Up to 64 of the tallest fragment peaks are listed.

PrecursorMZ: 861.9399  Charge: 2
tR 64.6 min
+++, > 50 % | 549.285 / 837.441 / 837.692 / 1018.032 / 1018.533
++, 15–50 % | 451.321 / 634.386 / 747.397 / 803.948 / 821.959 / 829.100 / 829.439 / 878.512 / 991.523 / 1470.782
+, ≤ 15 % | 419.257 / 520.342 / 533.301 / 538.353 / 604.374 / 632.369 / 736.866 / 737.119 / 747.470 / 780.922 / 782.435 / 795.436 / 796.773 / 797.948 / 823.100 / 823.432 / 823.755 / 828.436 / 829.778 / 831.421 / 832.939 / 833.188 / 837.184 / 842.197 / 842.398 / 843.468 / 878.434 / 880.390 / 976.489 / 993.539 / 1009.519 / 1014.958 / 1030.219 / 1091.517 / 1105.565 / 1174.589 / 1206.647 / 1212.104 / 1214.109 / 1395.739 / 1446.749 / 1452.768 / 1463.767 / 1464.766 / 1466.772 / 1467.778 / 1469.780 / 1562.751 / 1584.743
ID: [TMTpro]-NNVDMINS[Phospho]K[TMTpro] (prob. 0.99)
Precursor mass error: -0.9 ppm | Explained intensity: 22% | Backbone bonds with an ion: 8 of 8 | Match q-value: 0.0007 | Precursor neutral mass: 1721.865 Da | Order not shown by the fragments: none
Peak identities:
b1	419.257
y1	451.321
y2-H3PO4	520.342
b2	533.301
a3	604.374
b3	632.369
y3-H3PO4	634.386
b4	747.397
y4-H3PO4	747.470
b5	878.434
y5-H3PO4	878.512
y5	976.489
b6	991.523
y6-H3PO4	993.539
y6	1091.517
b7	1105.565
b8-H3PO4	1174.589
y8-H3PO4	1206.647

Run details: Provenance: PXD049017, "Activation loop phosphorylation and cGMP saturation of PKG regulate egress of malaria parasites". The sample was prepared from Plasmodium falciparum 3D7. Sample details: strain: 3D7; material: schizonts; treatment: compound 2 for 2 h then washout for 15 min; extract: phosphopeptides (SMOAC TiO2 and Fe-NTA), high pH reversed-phase fraction; tmt mix: PKG-GFP control, pkg T695A and pkg T695E lines (rapamycin treated), 3 biological x 2 technical replicates; fraction: 4. Proteins were subjected to digestion with trypsin. Peptides were fragmented with CID and the spectra were recorded on Orbitrap Eclipse.